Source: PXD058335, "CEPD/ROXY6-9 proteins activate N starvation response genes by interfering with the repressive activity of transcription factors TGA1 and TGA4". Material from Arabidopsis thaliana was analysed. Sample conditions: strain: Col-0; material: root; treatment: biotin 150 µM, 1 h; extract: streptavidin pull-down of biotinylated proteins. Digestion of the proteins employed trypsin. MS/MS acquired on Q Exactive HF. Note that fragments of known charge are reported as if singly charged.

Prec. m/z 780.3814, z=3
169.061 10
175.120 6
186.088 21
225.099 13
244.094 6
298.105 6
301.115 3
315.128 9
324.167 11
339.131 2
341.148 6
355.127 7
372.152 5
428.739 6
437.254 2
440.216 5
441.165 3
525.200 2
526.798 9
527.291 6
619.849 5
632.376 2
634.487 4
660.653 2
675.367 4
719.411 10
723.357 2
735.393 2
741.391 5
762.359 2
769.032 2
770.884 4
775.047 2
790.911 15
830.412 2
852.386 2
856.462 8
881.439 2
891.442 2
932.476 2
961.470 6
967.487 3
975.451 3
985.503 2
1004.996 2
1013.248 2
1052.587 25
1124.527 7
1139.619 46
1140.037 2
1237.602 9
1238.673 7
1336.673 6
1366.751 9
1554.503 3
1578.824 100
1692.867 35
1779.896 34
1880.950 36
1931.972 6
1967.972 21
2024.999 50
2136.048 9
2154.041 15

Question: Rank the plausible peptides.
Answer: ANEGSTSNPDQVSPVHSATTALR
Reliability: 99%

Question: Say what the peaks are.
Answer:
  169.061 b(2)-NH3
  175.120 y(1)
  186.088 b(2)
  225.099 internal HS
  244.094 internal NE
  298.105 b(3)-NH3
  301.115 internal NEG
  315.128 b(3)
  324.167 internal VHS
  341.148 internal PDQ
  355.127 b(4)-NH3
  372.152 b(4)
  428.739 y(8)²⁺
  440.216 internal PDQV
  441.165 b(5)-H2O
  526.798 y(10)²⁺
  619.849 y(12)²⁺
  632.376 y(6)
  675.367 y(13)-NH3²⁺
  719.411 y(7)
  741.391 y(14)²⁺
  856.462 y(8)
  881.439 y(17)-H2O²⁺
  932.476 y(18)-NH3²⁺
  1052.587 y(10)
  1139.619 y(11)
  1238.673 y(12)
  1366.751 y(13)
  1578.824 y(15)
  1692.867 y(16)
  1779.896 y(17)
  1880.950 y(18)
  1967.972 y(19)
  2024.999 y(20)
  2136.048 y(21)-H2O
  2154.041 y(21)

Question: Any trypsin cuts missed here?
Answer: Missed sites: 0.

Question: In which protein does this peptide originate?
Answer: Chromatin structure-remodeling complex protein SYD (SYD, F4IHS2), residues 1595 to 1617 (other genes whose proteins hold it: 4).

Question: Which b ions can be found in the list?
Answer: b2, b3 and b4.

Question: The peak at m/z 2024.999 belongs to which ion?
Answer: The peak at m/z 2024.999 comes from y(20), that is, the last 20 residues (GSTSNPDQVSPVHSATTALR), charge 1+.